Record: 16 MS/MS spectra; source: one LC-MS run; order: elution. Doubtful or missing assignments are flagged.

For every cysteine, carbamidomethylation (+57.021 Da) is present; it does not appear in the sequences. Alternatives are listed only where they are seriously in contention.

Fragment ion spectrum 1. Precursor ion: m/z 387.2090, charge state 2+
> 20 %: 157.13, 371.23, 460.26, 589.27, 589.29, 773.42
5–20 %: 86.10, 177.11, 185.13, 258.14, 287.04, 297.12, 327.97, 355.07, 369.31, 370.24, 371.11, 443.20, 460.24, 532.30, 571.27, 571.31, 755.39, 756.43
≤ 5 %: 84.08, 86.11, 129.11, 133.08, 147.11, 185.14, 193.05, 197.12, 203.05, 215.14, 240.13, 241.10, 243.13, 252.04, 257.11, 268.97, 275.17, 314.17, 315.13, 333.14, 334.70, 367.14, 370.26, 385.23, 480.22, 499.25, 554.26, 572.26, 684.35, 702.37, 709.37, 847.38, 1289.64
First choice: AIEGQQK
Reliability: very likely
Calculated monoisotopic mass: 772.4079 Da
Species: Helicobacter pylori
Annotated peaks:
- 147.11: y1+
- 275.17: y2+
- 460.26: y4+
- 589.29: y5+
- 702.37: y6+
- 185.13: b2+
- 314.17: b3+
- 499.25: b5+
- 258.14: y2-NH3+
- 571.27: y5-H2O+
- 572.26: y5-NH3+
- 157.13: a2+
- 243.13: internal IE
- 297.12: internal EGQ-H2O
- 315.13: internal EGQ
- 86.10: imm. L/I

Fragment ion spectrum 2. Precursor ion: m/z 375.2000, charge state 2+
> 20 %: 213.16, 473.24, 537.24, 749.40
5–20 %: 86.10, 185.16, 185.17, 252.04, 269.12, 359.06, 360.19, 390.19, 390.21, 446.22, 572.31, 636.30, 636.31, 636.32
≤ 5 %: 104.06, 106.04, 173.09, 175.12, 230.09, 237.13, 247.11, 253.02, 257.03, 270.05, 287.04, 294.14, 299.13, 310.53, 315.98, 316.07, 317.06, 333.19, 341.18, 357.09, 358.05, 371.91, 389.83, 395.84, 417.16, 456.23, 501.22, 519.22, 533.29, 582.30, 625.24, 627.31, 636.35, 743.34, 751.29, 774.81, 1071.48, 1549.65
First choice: IVM(ox)GSAR
Reliability: very likely
Calculated monoisotopic mass: 748.3902 Da
Species: Helicobacter pylori
Annotated peaks:
- 175.12: y1+
- 333.19: y3+
- 390.21: y4+
- 537.24: y5+
- 269.12: y5++
- 636.31: y6+
- 213.16: b2+
- 360.19: b3+
- 473.24: y5-CH4SO+
- 237.13: y5-CH4SO++

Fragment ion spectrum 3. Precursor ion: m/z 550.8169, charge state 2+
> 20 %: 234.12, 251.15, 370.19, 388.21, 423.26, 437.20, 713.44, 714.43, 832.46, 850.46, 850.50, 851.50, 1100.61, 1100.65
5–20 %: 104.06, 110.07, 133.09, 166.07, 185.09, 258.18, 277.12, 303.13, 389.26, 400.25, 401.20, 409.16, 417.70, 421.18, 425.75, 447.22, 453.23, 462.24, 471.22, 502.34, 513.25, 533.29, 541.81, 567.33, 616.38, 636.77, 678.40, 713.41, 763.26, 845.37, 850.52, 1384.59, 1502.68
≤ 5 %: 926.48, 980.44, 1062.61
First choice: IHHPNLNKK
Reliability: near certain
Calculated monoisotopic mass: 1099.6251 Da
Annotated peaks:
- 389.26: y3+
- 502.34: y4+
- 616.38: y5+
- 713.44: y6+
- 850.50: y7+
- 425.75: y7++
- 251.15: b2+
- 388.21: b3+
- 258.18: y2-NH3+
- 370.19: b3-H2O+
- 541.81: precursor-H2O++
- 567.33: internal PNLNK
- 110.07: imm. H
- 851.50: y7+ isotope

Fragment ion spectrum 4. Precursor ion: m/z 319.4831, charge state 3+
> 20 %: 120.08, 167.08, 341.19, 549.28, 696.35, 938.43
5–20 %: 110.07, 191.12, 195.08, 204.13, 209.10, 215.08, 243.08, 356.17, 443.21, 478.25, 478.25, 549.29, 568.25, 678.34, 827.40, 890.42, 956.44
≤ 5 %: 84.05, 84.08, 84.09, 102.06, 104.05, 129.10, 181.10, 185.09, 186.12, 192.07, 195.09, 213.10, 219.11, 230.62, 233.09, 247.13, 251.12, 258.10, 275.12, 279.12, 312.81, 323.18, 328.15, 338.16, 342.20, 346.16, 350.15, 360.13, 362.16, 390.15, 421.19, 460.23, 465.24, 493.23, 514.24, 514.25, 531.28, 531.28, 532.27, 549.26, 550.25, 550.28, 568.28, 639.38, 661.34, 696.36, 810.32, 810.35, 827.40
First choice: EMFAHHGK
Reliability: near certain
Calculated monoisotopic mass: 955.4334 Da
Species: Helicobacter pylori
Annotated peaks:
- 204.13: y2+
- 341.19: y3+
- 478.25: y4+
- 549.29: y5+
- 696.36: y6+
- 827.40: y7+
- 810.32: b7+
- 129.10: y1-H2O+
- 323.18: y3-H2O+
- 532.27: y5-NH3+
- 810.35: y7-NH3+
- 243.08: b2-H2O+
- 390.15: b3-H2O+
- 102.06: a1+
- 233.09: a2+
- 346.16: internal AHH
- 350.15: internal MFA
- 356.17: internal FAH
- 493.23: internal FAHH
- 104.05: imm. M
- 110.07: imm. H
- 120.08: imm. F

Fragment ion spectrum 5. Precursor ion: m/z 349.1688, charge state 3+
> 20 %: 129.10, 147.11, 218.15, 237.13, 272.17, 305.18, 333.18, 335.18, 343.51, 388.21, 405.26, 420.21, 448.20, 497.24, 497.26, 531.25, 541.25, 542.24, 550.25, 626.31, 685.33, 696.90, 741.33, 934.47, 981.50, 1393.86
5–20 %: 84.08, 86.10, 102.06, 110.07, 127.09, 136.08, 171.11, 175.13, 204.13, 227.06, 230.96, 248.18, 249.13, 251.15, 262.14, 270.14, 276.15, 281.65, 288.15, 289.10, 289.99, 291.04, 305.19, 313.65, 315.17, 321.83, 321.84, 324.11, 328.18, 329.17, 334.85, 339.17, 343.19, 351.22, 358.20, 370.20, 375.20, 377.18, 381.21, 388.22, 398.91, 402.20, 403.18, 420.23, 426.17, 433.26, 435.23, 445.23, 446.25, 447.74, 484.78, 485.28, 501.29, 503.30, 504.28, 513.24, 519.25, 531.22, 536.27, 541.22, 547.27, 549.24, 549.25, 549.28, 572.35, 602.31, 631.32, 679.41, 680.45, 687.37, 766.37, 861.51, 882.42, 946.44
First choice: VHLM(ox)EDSAK
Reliability: near certain
Calculated monoisotopic mass: 1044.4910 Da
Annotated peaks:
- 147.11: y1+
- 218.15: y2+
- 305.18: y3+
- 420.21: y4+
- 549.25: y5+
- 946.44: y8+
- 237.13: b2+
- 497.26: b4+
- 249.13: b4++
- 626.31: b5+
- 313.65: b5++
- 741.33: b6+
- 129.10: y1-H2O+
- 288.15: y3-NH3+
- 402.20: y4-H2O+
- 403.18: y4-NH3+
- 531.25: y5-H2O+
- 84.08: imm. K-NH3
- 86.10: imm. L/I
- 110.07: imm. H

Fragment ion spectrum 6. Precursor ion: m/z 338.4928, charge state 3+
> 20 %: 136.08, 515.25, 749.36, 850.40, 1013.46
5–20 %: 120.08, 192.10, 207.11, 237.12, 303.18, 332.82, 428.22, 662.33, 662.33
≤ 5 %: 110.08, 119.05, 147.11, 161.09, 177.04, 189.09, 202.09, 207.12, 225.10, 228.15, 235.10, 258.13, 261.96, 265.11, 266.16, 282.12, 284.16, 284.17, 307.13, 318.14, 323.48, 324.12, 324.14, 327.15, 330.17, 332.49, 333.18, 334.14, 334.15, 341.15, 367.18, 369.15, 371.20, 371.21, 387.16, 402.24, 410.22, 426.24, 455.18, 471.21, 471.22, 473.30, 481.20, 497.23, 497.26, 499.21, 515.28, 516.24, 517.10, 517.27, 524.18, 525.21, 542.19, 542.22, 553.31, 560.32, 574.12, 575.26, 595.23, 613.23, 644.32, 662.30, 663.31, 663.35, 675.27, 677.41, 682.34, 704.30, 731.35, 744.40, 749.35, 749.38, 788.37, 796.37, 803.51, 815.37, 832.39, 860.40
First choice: YTSFSGSHK
Reliability: near certain
Calculated monoisotopic mass: 1012.4614 Da
Species: Helicobacter pylori
Annotated peaks:
- 147.11: y1+
- 284.17: y2+
- 371.21: y3+
- 428.22: y4+
- 515.25: y5+
- 258.13: y5++
- 662.33: y6+
- 749.36: y7+
- 850.40: y8+
- 265.11: b2+
- 499.21: b4+
- 410.22: y4-H2O+
- 644.32: y6-H2O+
- 731.35: y7-H2O+
- 832.39: y8-H2O+
- 334.14: b3-H2O+
- 481.20: b4-H2O+
- 237.12: a2+
- 471.22: a4+
- 332.49: precursor-H2O+++
- 332.82: precursor-NH3+++
- 1013.46: precursor+
- 369.15: internal SGSH
- 120.08: imm. F
- 136.08: imm. Y

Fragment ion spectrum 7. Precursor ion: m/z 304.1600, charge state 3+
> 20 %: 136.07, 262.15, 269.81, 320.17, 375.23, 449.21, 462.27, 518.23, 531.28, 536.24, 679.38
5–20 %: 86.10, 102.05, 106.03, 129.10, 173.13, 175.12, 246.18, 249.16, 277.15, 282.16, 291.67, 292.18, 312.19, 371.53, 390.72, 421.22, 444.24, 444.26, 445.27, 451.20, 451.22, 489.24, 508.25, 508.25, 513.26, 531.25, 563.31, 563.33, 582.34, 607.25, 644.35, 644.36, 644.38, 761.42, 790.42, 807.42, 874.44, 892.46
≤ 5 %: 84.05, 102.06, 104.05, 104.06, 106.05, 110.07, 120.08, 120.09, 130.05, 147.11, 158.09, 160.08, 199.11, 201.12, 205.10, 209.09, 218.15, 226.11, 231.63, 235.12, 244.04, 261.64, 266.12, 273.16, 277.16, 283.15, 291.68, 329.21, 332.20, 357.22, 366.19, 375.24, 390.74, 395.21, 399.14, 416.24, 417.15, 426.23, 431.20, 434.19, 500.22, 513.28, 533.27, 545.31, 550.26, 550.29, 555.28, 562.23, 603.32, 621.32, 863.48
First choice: RYESLSR
Reliability: very likely
Calculated monoisotopic mass: 909.4668 Da
Annotated peaks:
- 175.12: y1+
- 262.15: y2+
- 375.23: y3+
- 462.27: y4+
- 231.63: y4++
- 320.17: b2+
- 449.21: b3+
- 536.24: b4+
- 158.09: y1-NH3+
- 357.22: y3-H2O+
- 444.26: y4-H2O+
- 431.20: b3-H2O+
- 518.23: b4-H2O+
- 292.18: a2+
- 421.22: a3+
- 508.25: a4+
- 173.13: internal SL-CO
- 201.12: internal SL
- 86.10: imm. L/I
- 102.05: imm. E
- 136.07: imm. Y

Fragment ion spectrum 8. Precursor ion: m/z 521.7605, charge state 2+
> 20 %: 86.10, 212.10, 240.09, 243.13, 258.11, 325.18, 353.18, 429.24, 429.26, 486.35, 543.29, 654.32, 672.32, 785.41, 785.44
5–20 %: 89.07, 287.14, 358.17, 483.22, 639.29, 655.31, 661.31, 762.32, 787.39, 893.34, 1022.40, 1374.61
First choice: EQLENPNAK
Reliability: very likely
Calculated monoisotopic mass: 1041.5091 Da
Annotated peaks:
- 543.29: y5+
- 672.32: y6+
- 785.41: y7+
- 258.11: b2+
- 654.32: y6-H2O+
- 655.31: y6-NH3+
- 240.09: b2-H2O+
- 353.18: b3-H2O+
- 243.13: internal LE

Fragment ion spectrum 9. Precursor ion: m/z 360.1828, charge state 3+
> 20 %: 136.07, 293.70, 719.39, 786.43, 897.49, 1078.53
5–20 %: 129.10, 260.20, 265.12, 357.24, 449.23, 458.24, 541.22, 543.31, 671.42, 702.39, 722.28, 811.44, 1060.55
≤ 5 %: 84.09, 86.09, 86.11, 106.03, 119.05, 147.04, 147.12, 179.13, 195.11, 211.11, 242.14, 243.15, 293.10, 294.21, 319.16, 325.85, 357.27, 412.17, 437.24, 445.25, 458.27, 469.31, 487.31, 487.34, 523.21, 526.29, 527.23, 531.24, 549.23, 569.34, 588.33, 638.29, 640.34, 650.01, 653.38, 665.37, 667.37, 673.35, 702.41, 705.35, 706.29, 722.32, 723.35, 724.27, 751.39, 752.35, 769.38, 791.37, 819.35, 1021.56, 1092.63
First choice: YEDKGEPLK
Reliability: very likely
Calculated monoisotopic mass: 1077.5342 Da
Annotated peaks:
- 260.20: y2+
- 357.24: y3+
- 543.31: y5+
- 786.43: y7+
- 458.24: y8++
- 722.28: b6+
- 819.35: b7+
- 129.10: y1-H2O+
- 526.29: y5-NH3+
- 449.23: y8-H2O++
- 265.12: a2+
- 1078.53: precursor+
- 136.07: imm. Y

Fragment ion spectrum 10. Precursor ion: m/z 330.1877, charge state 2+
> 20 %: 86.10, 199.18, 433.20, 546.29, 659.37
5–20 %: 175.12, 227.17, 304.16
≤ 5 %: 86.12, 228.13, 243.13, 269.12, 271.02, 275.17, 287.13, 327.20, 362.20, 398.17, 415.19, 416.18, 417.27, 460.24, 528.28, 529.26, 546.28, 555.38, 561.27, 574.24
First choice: IGGAVDK
Reliability: likely
Annotated peaks:
- 546.29: y6+
- 228.13: b3+
- 528.28: y6-H2O+
- 529.26: y6-NH3+
- 659.37: precursor+
- 86.10: imm. L/I

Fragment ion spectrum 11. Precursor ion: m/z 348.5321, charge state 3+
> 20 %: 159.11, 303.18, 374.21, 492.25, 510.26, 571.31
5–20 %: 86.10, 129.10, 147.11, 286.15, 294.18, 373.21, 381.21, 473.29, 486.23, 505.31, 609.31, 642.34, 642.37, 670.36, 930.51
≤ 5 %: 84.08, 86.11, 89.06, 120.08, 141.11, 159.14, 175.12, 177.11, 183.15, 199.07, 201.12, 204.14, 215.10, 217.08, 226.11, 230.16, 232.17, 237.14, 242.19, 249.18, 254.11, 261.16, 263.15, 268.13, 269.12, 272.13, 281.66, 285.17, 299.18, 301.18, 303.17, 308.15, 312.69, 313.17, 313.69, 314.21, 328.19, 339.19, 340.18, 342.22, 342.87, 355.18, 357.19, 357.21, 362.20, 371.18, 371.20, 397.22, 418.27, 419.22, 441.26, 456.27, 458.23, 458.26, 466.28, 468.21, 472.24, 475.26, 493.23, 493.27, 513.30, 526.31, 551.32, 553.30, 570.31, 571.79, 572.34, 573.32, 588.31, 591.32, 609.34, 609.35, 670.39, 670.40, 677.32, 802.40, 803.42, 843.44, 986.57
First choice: IKDVDVAQR
Reliability: near certain
Calculated monoisotopic mass: 1042.5771 Da
Species: Helicobacter pylori
Annotated peaks:
- 175.12: y1+
- 303.18: y2+
- 374.21: y3+
- 473.29: y4+
- 237.14: y4++
- 588.31: y5+
- 802.40: y7+
- 930.51: y8+
- 242.19: b2+
- 357.21: b3+
- 571.31: b5+
- 286.15: b5++
- 357.19: y3-NH3+
- 570.31: y5-H2O+
- 670.36: y6-NH3+
- 340.18: b3-NH3+
- 553.30: b5-H2O+
- 362.20: b7-H2O++
- 86.10: imm. L/I

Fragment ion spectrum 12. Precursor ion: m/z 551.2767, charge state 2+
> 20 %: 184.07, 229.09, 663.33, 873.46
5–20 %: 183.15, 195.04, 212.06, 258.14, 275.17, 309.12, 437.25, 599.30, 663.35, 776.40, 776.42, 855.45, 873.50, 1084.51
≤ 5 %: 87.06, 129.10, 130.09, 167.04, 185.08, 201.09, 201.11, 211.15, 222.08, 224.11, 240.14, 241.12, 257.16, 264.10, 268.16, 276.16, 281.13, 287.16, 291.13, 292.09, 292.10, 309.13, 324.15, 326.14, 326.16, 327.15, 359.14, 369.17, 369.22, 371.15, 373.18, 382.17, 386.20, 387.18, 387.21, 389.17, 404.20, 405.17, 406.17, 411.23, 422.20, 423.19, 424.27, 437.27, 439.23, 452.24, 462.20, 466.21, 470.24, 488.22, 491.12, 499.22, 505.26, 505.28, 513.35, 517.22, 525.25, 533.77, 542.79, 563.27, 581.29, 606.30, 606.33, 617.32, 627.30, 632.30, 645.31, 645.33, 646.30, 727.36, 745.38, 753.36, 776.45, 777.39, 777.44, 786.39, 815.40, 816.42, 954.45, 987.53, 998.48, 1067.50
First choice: NNPLGTTEQK
Reliability: near certain
Calculated monoisotopic mass: 1100.5462 Da
Annotated peaks:
- 275.17: y2+
- 505.26: y4+
- 606.30: y5+
- 663.33: y6+
- 776.42: y7+
- 873.46: y8+
- 229.09: b2+
- 326.14: b3+
- 439.23: b4+
- 129.10: y1-H2O+
- 130.09: y1-NH3+
- 258.14: y2-NH3+
- 386.20: y3-H2O+
- 645.31: y6-H2O+
- 646.30: y6-NH3+
- 855.45: y8-H2O+
- 212.06: b2-NH3+
- 309.12: b3-NH3+
- 422.20: b4-NH3+
- 411.23: a4+
- 268.16: internal PLG
- 599.30: internal PLGTTE

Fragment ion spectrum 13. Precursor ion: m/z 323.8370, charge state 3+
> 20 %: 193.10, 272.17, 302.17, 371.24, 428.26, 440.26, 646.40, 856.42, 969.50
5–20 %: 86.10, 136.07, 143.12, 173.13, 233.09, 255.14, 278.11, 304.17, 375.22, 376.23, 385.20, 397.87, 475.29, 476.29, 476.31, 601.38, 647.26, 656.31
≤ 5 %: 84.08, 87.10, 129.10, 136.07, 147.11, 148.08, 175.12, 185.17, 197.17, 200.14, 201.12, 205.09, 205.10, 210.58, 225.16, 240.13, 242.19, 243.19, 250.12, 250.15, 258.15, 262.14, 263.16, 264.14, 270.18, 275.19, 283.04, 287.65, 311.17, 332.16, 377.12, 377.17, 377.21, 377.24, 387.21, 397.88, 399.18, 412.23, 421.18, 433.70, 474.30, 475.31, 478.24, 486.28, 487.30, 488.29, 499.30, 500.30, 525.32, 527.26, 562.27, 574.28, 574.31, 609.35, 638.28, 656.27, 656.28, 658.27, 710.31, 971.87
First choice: LSLEDHQK
Reliability: very likely
Calculated monoisotopic mass: 968.4927 Da
Annotated peaks:
- 147.11: y1+
- 412.23: y3+
- 527.26: y4+
- 264.14: y4++
- 656.31: y5+
- 385.20: y6++
- 856.42: y7+
- 201.12: b2+
- 258.15: y2-NH3+
- 638.28: y5-H2O+
- 173.13: a2+
- 969.50: precursor+

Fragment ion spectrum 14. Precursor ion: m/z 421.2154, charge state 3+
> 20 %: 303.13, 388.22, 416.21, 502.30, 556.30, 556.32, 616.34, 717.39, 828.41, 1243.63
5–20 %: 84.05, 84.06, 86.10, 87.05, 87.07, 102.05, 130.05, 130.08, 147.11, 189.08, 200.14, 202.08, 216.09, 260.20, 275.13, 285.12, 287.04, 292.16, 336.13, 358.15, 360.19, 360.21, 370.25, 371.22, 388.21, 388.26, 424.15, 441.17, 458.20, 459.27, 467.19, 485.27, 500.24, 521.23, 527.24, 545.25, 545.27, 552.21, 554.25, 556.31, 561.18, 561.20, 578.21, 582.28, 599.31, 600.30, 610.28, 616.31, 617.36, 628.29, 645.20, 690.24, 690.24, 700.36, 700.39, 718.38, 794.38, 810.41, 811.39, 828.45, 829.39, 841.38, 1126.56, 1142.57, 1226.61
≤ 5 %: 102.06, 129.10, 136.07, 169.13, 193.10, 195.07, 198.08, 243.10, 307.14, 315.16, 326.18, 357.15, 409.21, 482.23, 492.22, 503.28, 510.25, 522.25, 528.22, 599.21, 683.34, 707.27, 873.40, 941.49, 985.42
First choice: TSNIETNNQIK
Reliability: near certain
Calculated monoisotopic mass: 1260.6310 Da
Annotated peaks:
- 147.11: y1+
- 260.20: y2+
- 388.26: y3+
- 502.30: y4+
- 616.34: y5+
- 717.39: y6+
- 189.08: b2+
- 303.13: b3+
- 416.21: b4+
- 545.25: b5+
- 129.10: y1-H2O+
- 130.08: y1-NH3+
- 371.22: y3-NH3+
- 485.27: y4-NH3+
- 599.31: y5-NH3+
- 700.36: y6-NH3+
- 828.41: y7-H2O+
- 829.39: y7-NH3+
- 941.49: y8-H2O+
- 1142.57: y10-H2O+
- 285.12: b3-H2O+
- 527.24: b5-H2O+
- 528.22: b5-NH3+
- 628.29: b6-H2O+
- 985.42: b9-NH3+
- 275.13: a3+
- 198.08: internal TN-H2O
- 216.09: internal TN
- 87.05: imm. N
- 102.05: imm. E

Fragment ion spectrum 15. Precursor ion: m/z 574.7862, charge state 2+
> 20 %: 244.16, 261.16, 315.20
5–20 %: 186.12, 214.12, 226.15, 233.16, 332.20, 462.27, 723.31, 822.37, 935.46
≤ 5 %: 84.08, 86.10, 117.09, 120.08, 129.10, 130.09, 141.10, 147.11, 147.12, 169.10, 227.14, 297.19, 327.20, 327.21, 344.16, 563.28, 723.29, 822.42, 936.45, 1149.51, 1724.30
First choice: NVIVCGGTGSGK
Reliability: very likely
Calculated monoisotopic mass: 1147.5656 Da
Annotated peaks:
- 147.11: y1+
- 563.28: y7+
- 723.31: y8+
- 822.37: y9+
- 935.46: y10+
- 214.12: b2+
- 327.20: b3+
- 129.10: y1-H2O+
- 130.09: y1-NH3+
- 186.12: a2+

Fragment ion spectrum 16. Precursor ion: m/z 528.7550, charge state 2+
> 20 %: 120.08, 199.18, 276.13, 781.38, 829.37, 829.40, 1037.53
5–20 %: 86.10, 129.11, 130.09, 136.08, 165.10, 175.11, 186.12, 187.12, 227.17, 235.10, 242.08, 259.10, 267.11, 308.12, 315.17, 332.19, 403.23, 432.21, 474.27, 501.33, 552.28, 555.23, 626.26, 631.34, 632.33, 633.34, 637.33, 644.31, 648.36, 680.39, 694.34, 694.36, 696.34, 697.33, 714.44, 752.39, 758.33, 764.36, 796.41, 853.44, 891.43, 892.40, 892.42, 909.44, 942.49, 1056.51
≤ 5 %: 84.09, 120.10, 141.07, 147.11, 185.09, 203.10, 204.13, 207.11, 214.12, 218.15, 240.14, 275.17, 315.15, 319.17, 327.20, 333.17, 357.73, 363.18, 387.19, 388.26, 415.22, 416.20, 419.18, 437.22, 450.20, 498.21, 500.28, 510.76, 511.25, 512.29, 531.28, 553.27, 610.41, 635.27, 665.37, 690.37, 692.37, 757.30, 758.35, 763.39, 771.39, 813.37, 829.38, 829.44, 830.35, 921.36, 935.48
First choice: FQSGYAANAK
Reliability: near certain
Calculated monoisotopic mass: 1055.5036 Da
Annotated peaks:
- 147.11: y1+
- 218.15: y2+
- 332.19: y3+
- 403.23: y4+
- 474.27: y5+
- 637.33: y6+
- 319.17: y6++
- 694.36: y7+
- 781.38: y8+
- 909.44: y9+
- 276.13: b2+
- 130.09: y1-NH3+
- 315.17: y3-NH3+
- 764.36: y8-NH3+
- 891.43: y9-H2O+
- 892.42: y9-NH3+
- 259.10: b2-NH3+
- 892.40: b9-H2O+
- 1056.51: precursor+
- 120.08: imm. F
- 136.08: imm. Y

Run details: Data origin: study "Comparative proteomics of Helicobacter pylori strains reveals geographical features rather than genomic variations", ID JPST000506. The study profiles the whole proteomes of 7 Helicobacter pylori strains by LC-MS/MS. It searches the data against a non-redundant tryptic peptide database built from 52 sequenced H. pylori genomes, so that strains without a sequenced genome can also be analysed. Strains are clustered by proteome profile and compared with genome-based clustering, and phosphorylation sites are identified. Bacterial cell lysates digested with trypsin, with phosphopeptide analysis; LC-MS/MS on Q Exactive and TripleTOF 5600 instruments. Recorded for this sample: organism: Helicobacter pylori. Proteolysis was carried out with trypsin.